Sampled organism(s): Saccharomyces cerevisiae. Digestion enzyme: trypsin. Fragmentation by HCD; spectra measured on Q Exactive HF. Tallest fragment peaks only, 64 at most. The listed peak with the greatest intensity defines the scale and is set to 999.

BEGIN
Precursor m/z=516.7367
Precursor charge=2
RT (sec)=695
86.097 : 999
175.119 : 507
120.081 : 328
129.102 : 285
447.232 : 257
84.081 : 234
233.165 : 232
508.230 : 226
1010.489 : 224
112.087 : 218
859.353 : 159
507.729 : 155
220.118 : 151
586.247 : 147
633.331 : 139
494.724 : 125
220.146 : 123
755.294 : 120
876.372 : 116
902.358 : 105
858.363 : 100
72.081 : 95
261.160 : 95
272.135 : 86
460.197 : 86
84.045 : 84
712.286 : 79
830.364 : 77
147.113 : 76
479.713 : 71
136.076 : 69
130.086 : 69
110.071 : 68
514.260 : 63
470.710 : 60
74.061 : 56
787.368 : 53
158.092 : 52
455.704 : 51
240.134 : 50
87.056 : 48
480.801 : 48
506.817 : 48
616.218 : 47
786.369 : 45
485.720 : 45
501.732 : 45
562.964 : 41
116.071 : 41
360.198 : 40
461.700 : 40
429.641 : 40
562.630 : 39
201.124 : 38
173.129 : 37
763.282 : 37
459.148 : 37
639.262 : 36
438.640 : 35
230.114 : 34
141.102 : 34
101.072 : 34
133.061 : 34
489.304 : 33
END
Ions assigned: {"imm. T": 74.061, "imm. L/I": 86.097, "imm. N": 87.056, "imm. R-NH3": 112.087, "imm. F": 120.081, "y1-NH3": 158.092, "y1": 175.119, "a2": 233.165, "b2": 261.160, "y2-NH3": 272.135, "y3": 360.198, "y4": 447.232, "y8++": 460.197, "precursor-H2O++": 507.729, "precursor-NH3++": 508.230, "b5": 586.247, "y7-NH3": 755.294, "a8": 830.364, "b8": 858.363, "y8-NH3": 902.358}
Top hit: IFTSDSANR + a sodium ion in place of a proton (+21.982 Da) (site open) [90%]
Protein match: Single-stranded nucleic acid-binding protein (SBP1, P10080)
Location: 228-236
Measured neutral mass: 1031.459 Da